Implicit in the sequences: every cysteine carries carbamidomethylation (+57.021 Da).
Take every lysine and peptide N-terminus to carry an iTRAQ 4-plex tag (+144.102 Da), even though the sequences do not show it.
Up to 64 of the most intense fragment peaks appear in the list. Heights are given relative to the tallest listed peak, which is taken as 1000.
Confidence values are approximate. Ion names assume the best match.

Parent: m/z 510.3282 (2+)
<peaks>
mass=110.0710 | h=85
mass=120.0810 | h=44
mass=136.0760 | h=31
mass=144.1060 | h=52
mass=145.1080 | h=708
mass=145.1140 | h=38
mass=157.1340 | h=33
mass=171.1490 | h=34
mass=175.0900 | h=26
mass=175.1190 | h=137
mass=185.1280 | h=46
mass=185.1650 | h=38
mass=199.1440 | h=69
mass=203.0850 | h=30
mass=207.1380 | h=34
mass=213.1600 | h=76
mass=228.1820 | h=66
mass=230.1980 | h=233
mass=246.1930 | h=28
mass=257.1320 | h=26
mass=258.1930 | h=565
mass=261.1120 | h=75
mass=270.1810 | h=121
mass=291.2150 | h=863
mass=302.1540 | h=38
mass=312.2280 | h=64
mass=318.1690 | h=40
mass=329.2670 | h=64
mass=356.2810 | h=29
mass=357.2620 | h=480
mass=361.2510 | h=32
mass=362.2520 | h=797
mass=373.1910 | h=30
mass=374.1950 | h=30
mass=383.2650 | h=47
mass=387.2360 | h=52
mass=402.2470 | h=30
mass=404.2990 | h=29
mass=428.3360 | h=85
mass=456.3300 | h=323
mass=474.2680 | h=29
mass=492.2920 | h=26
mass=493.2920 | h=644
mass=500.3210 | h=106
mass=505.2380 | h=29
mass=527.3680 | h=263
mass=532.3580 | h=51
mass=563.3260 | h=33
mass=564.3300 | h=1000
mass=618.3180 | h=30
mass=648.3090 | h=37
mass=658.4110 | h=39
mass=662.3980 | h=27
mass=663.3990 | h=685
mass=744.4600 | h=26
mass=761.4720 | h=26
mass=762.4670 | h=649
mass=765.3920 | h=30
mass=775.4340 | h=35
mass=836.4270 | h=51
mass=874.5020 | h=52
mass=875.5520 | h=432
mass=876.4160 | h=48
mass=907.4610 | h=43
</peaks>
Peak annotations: whole tag 145.1080, int(VV-CO) 171.1490, int(AM-CO) 175.0900, int(VV) 199.1440, int(AM) 203.0850, a1 230.1980, b1 258.1930, int(VVA) 270.1810, y1 291.2150, int(VAM) 302.1540, a2 329.2670, b2 357.2620, y2 362.2520, int(VAMA) 373.1910, a3 428.3360, b3 456.3300, y3 493.2920, b4 527.3680, y4 564.3300, b5 658.4110, y5 663.3990, y6 762.4670
What it could be:
1. IVVAMAK (99%)
Calculated monoisotopic mass: 1018.6453 Da | Error: -3.3 ppm | Bonds covered: 6 of 6 | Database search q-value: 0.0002 | From protein: Enoyl-CoA hydratase, mitochondrial (Echs1, Q8BH95) | Protein positions: 235-241 | Neutral mass: 1018.642 Da | Order not fixed by the main ion series: none

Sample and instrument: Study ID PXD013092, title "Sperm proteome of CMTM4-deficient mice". Source organism: Mus musculus. The sample: material: sperm; itraq mix: Cmtm4 knockout and wild type. Protein cleavage by trypsin. Which instrument? Q Exactive.